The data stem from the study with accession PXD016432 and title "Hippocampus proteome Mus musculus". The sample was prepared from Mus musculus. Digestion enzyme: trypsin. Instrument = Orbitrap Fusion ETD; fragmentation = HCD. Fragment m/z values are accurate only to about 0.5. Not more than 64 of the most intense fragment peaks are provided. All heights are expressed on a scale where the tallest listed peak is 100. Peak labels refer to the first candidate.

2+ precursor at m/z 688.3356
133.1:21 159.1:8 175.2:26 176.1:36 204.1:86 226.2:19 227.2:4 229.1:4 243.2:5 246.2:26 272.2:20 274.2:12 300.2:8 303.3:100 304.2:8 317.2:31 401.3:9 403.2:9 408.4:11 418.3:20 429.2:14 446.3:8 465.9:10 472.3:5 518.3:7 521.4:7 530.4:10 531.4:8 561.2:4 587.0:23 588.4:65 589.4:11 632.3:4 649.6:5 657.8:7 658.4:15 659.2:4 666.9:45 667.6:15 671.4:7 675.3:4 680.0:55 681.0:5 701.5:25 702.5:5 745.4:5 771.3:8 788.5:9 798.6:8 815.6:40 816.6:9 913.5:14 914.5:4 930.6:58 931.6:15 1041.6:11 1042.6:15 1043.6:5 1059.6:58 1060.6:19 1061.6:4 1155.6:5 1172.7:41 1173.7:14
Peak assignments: 175.2 [y1 +R]; 303.3 [y2 +K]; 418.3 [y3 +D]; 531.4 [y4 +I]; 588.4 [y5 +G]; 701.5 [y6 +L]; 815.6 [y7 +N]; 408.4 [y7^2]; 930.6 [y8 +D]; 465.9 [y8^2]; 1059.6 [y9 +E]; 530.4 [y9^2]; 1172.7 [y10 +L]; 587.0 [y10^2]; 204.1 [b1 +[Carbamyl]-C[Carbamidomethyl]]; 317.2 [b2 +L]; 446.3 [b3 +E]; 561.2 [b4 +D]; 675.3 [b5 +N]; 788.5 [b6 +L]; 401.3 [y3-NH3]; 798.6 [y7-NH3]; 913.5 [y8-NH3]; 1041.6 [y9-H2O]; 1042.6 [y9-NH3]; 521.4 [y9-H2O^2]; 1155.6 [y10-NH3]; 300.2 [b2-NH3]; 429.2 [b3-NH3]; 771.3 [b6-NH3]; 176.1 [a1]; 589.4 [y5 M+1]; 702.5 [y6 M+1]; 816.6 [y7 M+1]; 914.5 [y8-NH3 M+1]; 931.6 [y8 M+1]; 1043.6 [y9-NH3 M+1]; 1060.6 [y9 M+1]; 1173.7 [y10 M+1]
Match: [Carbamyl]-C[Carbamidomethyl]LEDNLGIDKR
Probability correct: 0.90
Elemental formula: C55H94N18O21S | Intensity explained: 73% | Backbone bonds with an ion: 10 of 10 | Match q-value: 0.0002 | Residues whose order the peaks leave open: none